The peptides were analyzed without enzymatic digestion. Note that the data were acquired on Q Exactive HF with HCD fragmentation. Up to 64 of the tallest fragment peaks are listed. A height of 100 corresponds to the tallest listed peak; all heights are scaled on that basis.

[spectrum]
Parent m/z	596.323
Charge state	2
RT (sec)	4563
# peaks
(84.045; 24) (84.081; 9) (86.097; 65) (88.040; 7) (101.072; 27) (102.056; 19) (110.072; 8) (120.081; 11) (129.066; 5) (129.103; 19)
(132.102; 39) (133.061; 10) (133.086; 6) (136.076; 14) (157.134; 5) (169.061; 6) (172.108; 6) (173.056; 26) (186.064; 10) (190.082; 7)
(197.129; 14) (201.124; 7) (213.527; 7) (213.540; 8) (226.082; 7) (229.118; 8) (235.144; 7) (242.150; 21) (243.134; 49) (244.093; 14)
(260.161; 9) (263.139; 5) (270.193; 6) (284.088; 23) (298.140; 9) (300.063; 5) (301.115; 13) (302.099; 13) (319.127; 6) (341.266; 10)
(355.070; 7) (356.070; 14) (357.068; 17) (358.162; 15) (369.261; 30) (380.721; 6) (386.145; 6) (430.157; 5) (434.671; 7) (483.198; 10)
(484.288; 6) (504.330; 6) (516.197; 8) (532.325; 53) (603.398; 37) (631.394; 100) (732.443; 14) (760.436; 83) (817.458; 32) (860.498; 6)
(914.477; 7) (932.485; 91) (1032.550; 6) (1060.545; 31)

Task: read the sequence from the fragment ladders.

The neutral mass of the precursor (m/z 596.323, 2+) is 1190.631 Da.

b series, N-terminal end first, starting from the mass of a proton (1.007):
b2 270.193: +269.186 = a mass that would fit L/I + R
b3 369.261: +99.068 = V
b4 532.325: +163.064 = Y
b5 631.394: +99.069 = V
b6 760.436: +129.042 = E
b7 817.458: +57.022 = G
b8 932.485: +115.027 = D
b9 1060.545: +128.060 = Q
Mass difference, last b ion to MH+ minus H2O: 113.08 = L/I

Putting the steps together: [269.186]VYVEGDQL. This is not a full sequence. Leu and Ile weigh the same, so both are written L.

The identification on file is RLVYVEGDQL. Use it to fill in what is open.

The gap of 269.186 is RL, calculated 269.185.
Peptide mass: 1190.630 Da (calculated).

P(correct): 99%
Peak assignments: 631.394 b5, 932.485 b8, 760.436 b6, 86.097 immonium L/I, 532.325 b4, 243.134 y2-NH3, 132.102 y1, 603.398 a5, 817.458 b7, 1060.545 b9, 369.261 b3, 101.072 immonium Q, 173.056 GD internal, 84.045 immonium E-H2O, 284.088 EGD-H2O internal, 242.150 y2-H2O, 102.056 immonium E, 358.162 y3-NH3, 244.093 DQ internal, 732.443 a6, 136.076 immonium Y, 301.115 GDQ internal, 302.099 EGD internal, 341.266 a3, 260.161 y2, 229.118 VE internal, 914.477 b8-H2O, 88.040 immonium D, 235.144 VY-CO internal, 201.124 VE-CO internal, 1032.550 a9, 270.193 b2, 504.330 a4, 380.721 b6++, 263.139 VY internal, 430.157 EGDQ internal